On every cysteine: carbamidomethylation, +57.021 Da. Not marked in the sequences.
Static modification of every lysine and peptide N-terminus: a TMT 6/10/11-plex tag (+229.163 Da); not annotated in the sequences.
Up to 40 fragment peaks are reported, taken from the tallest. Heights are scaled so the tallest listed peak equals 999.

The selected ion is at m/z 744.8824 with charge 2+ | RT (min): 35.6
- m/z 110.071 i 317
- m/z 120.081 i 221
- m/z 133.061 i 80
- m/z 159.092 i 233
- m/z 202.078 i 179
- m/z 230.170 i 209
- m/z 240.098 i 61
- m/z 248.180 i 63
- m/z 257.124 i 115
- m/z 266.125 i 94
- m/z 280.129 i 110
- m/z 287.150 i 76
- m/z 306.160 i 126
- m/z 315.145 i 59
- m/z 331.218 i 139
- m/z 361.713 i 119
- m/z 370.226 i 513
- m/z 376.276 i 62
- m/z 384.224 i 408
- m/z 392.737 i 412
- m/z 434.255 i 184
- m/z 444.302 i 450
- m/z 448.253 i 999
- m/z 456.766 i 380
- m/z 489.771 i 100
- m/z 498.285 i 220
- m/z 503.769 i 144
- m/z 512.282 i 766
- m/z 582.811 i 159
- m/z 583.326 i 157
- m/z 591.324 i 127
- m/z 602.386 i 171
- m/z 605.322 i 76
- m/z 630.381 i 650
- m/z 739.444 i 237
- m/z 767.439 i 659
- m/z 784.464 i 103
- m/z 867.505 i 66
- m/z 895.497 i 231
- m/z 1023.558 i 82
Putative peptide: TLWHQQWFN - 99%
Mods: only the fixed ones
Formula: C69[13C]4H98N17[15N]O16
Error: -0.7 ppm
Matched intensity: 69%
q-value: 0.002
Precursor neutral mass: 1487.750 Da
Peptide ends: one end was not made by the enzyme
Order taken from the database: none
Peak identities: 110.071 imm. H, 120.081 imm. F, 133.061 y1, 159.092 imm. W, 230.170 tag ion, 257.124 internal QQ, 266.125 internal HQ, 280.129 y2, 287.150 internal QW-28, 315.145 internal QW, 331.218 b1, 384.224 b4^2+, 444.302 b2, 448.253 b5^2+, 503.769 b6-17^2+, 512.282 b6^2+, 602.386 a3, 605.322 b7^2+, 630.381 b3, 739.444 a4, 767.439 b4, 867.505 a5, 895.497 b5, 1023.558 b6

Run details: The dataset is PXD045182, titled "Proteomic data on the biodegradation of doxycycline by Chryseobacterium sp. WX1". The biological material was derived from Chryseobacterium sp. P567. Proteolytic enzyme: trypsin. Instrument: Orbitrap Exploris 480 (fragmentation by HCD).